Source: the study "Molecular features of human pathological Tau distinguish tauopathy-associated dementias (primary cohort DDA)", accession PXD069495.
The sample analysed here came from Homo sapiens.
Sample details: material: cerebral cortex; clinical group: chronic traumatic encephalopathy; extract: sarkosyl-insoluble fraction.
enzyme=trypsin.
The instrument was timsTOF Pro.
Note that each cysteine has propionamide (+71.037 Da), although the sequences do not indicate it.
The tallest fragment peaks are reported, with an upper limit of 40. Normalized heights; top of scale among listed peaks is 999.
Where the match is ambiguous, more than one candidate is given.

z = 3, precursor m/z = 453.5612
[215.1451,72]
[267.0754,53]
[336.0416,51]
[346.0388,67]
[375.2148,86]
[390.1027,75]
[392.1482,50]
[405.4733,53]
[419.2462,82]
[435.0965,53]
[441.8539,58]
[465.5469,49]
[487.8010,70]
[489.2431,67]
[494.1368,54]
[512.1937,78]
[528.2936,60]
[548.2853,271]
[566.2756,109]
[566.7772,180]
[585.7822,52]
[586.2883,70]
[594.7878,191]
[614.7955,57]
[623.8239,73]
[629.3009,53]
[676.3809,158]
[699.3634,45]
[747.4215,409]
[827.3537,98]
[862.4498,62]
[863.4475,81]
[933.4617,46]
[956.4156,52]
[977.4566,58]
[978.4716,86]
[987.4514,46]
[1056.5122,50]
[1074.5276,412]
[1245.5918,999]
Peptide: LGGGPDDAKEIMR
Conf.: almost certain
Precursor mass error: -3.1 ppm | Intensity explained: 64% | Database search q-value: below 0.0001 | From protein: RAC-gamma serine/threonine-protein kinase (AKT3, Q9Y243) | Neutral mass: 1357.662 Da
Fragment assignments: y3 (419.2462); y8^2+ (489.2431); y4 (548.2853); y10^2+ (566.2756); y11-H2O^2+ (585.7822); y11-H2O^2+ M+1 (586.2883); y11^2+ (594.7878); y12-NH3^2+ (614.7955); y5 (676.3809); y6 (747.4215); y7 (862.4498); y8 (977.4566); y9-H2O (1056.5122); y9 (1074.5276); y12 (1245.5918)